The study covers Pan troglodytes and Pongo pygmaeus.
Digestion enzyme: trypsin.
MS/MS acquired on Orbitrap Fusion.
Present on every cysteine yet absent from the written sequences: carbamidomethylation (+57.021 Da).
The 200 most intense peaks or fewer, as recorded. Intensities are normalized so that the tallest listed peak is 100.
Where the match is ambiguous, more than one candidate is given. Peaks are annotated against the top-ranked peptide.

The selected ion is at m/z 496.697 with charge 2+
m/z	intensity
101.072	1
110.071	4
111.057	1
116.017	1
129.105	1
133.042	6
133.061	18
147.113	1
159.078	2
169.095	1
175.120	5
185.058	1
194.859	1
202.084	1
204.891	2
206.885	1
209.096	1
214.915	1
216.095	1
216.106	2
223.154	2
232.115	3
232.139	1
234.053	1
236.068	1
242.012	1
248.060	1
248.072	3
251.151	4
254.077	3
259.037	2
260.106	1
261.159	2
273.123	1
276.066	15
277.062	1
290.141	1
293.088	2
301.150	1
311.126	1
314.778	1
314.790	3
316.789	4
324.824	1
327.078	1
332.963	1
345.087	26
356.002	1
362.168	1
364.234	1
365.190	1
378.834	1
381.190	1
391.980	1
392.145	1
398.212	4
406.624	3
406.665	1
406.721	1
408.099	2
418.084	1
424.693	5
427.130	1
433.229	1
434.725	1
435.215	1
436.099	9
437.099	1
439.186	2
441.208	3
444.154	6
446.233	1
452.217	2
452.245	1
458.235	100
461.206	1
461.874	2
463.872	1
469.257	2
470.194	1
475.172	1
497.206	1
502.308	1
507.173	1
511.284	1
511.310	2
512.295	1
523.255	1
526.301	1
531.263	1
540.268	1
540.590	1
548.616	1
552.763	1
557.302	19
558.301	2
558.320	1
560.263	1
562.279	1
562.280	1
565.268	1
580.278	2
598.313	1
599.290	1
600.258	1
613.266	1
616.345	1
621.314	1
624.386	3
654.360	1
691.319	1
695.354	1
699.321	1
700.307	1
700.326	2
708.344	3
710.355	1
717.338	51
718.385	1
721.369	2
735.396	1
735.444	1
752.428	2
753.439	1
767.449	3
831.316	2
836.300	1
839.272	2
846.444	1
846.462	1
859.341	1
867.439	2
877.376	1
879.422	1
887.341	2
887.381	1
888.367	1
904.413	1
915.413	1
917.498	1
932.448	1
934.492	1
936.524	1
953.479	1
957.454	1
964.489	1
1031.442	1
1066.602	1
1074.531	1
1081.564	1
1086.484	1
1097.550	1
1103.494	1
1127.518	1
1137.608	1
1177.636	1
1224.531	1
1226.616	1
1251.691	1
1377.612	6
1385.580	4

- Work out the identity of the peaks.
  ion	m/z
y1 +R	175.120
y2 +D	290.141
y4 +PA	458.235
y5 +V	557.302
y6 +C	717.338
y7 +C	877.376
y7^2	439.186
b2 +DC	276.066
b3 +C	436.099
y2-NH3	273.123
y4-NH3	441.208
y5-NH3	540.268
y6-H2O	699.321
y6-NH3	700.307
y7-H2O	859.341
b3-H2O	418.084
a2	248.072
a3	408.099
CV internal	260.106
C(cam) immonium	133.042
b3 iso1	437.099
y5 iso1	558.301

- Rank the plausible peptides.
  DCCVPADR
Probability correct: 0.99

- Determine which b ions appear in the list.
  b2 and b3.

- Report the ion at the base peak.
  You are looking at y4 at m/z 458.235, which corresponds to the last 4 residues (PADR), charge 1+.